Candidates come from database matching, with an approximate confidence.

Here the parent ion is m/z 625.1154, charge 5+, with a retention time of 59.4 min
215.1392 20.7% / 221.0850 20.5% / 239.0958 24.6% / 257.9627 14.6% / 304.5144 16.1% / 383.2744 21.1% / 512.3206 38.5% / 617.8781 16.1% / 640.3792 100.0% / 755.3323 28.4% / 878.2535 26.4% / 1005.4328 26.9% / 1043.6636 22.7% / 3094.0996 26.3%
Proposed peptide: RIIEQLGDSLLLEQEIEHSYPHC(+57.02)WR (low)
Precursor neutral mass: 3120.541 Da
Assignments: y5 at 755.3323, y7 at 1005.4328, b3 at 383.2744, b4 at 512.3206, b5 at 640.3792

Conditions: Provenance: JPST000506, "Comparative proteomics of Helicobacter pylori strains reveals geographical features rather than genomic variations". Proteins were proteolysed with trypsin.